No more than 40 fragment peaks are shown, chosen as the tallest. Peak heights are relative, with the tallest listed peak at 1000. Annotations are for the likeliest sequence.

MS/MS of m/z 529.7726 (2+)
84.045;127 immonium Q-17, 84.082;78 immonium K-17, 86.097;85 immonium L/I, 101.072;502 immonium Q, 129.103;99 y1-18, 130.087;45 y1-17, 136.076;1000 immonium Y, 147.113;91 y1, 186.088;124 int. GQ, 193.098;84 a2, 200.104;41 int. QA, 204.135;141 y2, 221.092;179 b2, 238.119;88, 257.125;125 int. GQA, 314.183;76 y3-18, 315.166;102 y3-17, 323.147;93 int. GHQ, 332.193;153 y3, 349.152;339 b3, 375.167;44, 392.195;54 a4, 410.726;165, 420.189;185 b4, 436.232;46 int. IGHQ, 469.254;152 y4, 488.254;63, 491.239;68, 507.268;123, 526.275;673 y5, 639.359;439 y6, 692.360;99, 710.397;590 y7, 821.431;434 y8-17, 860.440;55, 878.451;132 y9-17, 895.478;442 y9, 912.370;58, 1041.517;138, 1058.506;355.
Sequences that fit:
1) YGQAIGHQGK, 99%
Mods: none | Formula: C46H71N15O14 | Calculated mass: 1057.5305 Da | Explained intensity: 84% | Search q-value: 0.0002 | Order not fixed by the main ion series: none

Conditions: Taxon: Enterobacter cloacae. Recorded for this sample: strain: ATCC 23355; material: cell lysate; extract: streptavidin enrichment of click-labelled proteins. The peptides come from proteins digested with trypsin. Run on Q Exactive Plus. The software merged each recognised isotope cluster into one peak at charge 1.